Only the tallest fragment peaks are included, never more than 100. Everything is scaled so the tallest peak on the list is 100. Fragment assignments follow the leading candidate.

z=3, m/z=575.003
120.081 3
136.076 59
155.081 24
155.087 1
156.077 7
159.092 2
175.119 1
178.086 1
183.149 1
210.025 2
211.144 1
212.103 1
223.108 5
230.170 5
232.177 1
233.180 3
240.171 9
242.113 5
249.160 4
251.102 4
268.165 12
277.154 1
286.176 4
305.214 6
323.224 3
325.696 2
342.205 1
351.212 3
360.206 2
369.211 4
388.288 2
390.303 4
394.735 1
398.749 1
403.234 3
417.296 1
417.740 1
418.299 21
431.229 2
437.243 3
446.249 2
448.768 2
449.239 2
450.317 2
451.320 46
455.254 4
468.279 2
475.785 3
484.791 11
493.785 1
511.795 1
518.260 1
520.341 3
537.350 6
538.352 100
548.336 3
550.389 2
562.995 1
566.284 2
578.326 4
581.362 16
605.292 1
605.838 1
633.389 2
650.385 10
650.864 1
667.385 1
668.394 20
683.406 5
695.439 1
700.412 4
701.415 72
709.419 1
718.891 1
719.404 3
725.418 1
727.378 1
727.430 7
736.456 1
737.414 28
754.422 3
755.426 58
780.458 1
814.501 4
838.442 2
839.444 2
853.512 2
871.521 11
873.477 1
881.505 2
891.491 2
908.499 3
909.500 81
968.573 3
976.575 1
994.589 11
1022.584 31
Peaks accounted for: 451.32: y(1) +K[TMTpro], 538.35: y(2) +S, 701.42: y(3) +Y, 351.21: y(3)++, 814.50: y(4) +L, 871.52: y(5) +G, 968.57: y(6) +P, 484.79: y(6)++, 418.30: b(1) +[TMTpro]-I, 581.36: b(2) +Y, 668.39: b(3) +S, 755.43: b(4) +S, 909.50: b(6) +PG, 1022.58: b(7) +L, 520.34: y(2)-H2O, 683.41: y(3)-H2O, 342.21: y(3)-H2O++, 398.75: y(4)-H2O++, 853.51: y(5)-H2O, 475.79: y(6)-H2O++, 650.39: b(3)-H2O, 737.41: b(4)-H2O, 891.49: b(6)-H2O, 390.30: a(1), 727.43: a(4), 881.51: a(6), 994.59: a(7), 155.08: int(PG), 223.11: int(YS-CO), 242.11: int(SPG), 249.16: int(LY-CO), 251.10: int(YS), 268.17: int(PGL), 277.15: int(LY), 431.23: int(PGLY), 518.26: int(PGLYS), 136.08: imm(Y), 305.21: cleaved tag
Top candidate: [TMTpro]-IYSSPGLYSK[TMTpro] (99%)
Elemental formula: C68[13C]14H129N13[15N]4O22 | Backbone bonds with an ion: 9 of 9 | Source protein: Fermitin family homolog 2 (Fermt2, Q8CIB5) | Residues: 178-187 | Organism: Mus musculus | Neutral mass: 1721.987 Da | Order not fixed by the main ion series: none

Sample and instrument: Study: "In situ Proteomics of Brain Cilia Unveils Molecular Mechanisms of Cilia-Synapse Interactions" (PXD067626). Organism(s): Mus musculus. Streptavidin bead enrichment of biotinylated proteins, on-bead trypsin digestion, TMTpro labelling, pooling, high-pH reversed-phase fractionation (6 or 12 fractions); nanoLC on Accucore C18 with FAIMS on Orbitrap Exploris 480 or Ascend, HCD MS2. Sample details: extract: streptavidin-enriched biotinylated proteins; fraction: fraction 9. Proteins were digested with trypsin. Fragmentation: HCD.